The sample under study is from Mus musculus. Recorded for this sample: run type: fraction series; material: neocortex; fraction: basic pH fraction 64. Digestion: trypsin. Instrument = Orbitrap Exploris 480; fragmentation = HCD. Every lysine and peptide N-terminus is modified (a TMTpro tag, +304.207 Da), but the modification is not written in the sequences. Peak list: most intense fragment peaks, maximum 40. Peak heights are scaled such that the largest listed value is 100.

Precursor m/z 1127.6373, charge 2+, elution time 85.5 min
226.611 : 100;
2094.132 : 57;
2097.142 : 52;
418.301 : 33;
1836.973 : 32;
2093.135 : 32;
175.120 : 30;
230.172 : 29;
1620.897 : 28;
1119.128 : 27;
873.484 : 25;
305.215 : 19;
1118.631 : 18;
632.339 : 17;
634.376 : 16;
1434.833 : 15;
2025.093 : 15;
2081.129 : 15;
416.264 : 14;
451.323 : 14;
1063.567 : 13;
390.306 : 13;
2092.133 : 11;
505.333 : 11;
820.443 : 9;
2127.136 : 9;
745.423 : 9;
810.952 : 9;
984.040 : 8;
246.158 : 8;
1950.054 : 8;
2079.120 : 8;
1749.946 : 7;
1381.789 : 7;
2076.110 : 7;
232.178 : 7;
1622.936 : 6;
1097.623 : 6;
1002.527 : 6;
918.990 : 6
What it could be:
1. LSEGEKEQISEQLR (confidence 99%)
Error: +6.2 ppm; Explained intensity: 50%; Bond coverage: 11 of 13; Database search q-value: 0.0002; Species: Mus musculus; Order taken from the database: G4-E5, S10-E11
Annotated peaks: 175.120 is y1, 305.215 is tag ion, 390.306 is a1, 416.264 is y3, 418.301 is b1, 505.333 is b2, 632.339 is y5, 634.376 is b3, 745.423 is y6, 810.952 is y11^2, 820.443 is b5, 873.484 is y7, 918.990 is y13^2, 984.040 is b12^2, 1002.527 is y8, 1118.631 is prec-H2O^2, 1119.128 is prec-NH3^2, 1381.789 is b7, 1434.833 is y9, 1620.897 is y11, 1622.936 is b9, 1749.946 is y12, 1836.973 is y13, 1950.054 is b12-NH3